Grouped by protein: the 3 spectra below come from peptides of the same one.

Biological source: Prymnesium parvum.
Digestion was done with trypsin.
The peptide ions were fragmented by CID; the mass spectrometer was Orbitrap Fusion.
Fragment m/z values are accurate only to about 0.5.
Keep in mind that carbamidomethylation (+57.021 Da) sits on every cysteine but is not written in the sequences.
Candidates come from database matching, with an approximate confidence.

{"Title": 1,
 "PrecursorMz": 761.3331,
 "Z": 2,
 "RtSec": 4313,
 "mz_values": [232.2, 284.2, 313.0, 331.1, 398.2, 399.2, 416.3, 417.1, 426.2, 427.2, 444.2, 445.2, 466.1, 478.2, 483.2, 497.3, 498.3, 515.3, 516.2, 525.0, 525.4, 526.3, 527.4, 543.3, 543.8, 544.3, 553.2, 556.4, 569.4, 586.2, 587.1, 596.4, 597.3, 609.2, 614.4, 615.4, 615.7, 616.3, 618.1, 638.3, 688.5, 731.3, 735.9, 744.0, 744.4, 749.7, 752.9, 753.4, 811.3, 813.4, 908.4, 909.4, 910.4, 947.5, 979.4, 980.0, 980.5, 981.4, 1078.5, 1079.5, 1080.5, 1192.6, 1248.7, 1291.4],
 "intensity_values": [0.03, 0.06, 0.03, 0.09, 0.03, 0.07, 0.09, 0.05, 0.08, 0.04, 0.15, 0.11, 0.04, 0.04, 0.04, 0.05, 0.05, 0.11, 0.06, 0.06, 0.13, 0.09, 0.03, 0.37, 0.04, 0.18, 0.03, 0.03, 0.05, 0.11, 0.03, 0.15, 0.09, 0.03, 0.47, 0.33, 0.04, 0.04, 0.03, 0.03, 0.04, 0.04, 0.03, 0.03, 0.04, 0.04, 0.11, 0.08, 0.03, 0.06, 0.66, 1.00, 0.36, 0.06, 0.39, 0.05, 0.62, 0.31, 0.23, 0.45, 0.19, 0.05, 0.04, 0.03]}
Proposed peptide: AGSDIVAPSDMMDGR 0.99
Peak identities:
y2 232.2
y4 478.2
y5 609.2
y7 811.3
y8 908.4
y9 979.4
y10 1078.5
b4 331.1
b5 444.2
b6 543.3
b7 614.4
b4-H2O 313.0
b5-H2O 426.2
b6-H2O 525.4
a5 416.3
a6 515.3
a7 586.2
y11^2 or b7-H2O 596.4

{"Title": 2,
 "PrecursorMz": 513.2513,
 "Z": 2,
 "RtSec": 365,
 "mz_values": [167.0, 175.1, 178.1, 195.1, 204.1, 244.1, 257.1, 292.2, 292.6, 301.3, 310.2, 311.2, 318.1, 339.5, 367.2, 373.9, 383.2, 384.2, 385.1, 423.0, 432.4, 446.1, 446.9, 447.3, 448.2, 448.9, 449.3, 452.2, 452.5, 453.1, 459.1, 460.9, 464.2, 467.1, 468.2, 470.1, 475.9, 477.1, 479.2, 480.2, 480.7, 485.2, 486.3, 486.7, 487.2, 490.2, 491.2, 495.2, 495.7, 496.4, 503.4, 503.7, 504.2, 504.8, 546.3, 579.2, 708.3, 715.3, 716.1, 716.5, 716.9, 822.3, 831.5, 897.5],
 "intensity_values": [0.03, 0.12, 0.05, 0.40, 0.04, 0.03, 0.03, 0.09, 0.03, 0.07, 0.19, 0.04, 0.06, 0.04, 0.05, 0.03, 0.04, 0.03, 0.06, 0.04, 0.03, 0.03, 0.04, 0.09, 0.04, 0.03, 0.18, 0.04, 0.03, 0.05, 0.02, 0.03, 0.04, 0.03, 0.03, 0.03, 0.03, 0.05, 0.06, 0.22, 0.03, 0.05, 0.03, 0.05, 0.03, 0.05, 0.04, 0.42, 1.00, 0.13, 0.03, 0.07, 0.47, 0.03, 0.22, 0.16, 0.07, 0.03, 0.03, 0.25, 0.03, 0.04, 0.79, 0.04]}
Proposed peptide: GHDGIVENGK 0.99
Peak identities:
y2 204.1
y3 318.1
y4 447.3
y5 546.3
y7 716.5
y8 831.5
b2 195.1
b3 310.2
b4 367.2
b5 480.2
b6 579.2
b7 708.3
b8 822.3
y3-NH3 301.3
b3-H2O 292.2
parent-H2O^2 504.2
y4 isotope 448.2

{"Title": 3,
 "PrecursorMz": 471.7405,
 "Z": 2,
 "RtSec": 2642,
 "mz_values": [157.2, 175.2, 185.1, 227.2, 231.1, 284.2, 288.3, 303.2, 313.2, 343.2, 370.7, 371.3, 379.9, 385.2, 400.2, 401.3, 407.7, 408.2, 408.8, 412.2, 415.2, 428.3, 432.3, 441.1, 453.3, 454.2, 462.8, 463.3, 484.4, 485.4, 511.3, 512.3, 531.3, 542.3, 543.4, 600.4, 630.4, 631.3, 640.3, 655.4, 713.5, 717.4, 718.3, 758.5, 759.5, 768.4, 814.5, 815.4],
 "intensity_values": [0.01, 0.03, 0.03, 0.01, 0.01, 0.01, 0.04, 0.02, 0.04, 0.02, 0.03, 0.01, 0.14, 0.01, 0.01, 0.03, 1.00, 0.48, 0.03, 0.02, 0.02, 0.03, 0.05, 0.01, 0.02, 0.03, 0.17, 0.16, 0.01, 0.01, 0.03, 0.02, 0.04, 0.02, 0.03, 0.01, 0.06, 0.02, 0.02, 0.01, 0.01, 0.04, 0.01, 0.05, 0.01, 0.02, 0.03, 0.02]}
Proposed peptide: GAPWVEQR 0.99
Peak identities:
y1 175.2
y2 303.2
y3 432.3
y4 531.3
y5 717.4
y6 814.5
y6^2 407.7
b5 511.3
b7 768.4
parent-H2O^2 462.8
y5 isotope 718.3
y6 isotope 815.4

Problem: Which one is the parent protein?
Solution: Delta-aminolevulinic acid dehydratase (AB1Y20_021214, A0AB34JJ04).

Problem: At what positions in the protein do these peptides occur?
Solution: GAPWVEQR (60-67), GHDGIVENGK (191-200), AGSDIVAPSDMMDGR (220-234).

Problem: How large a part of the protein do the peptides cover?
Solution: Coverage: 33 of 392 residues, 8%.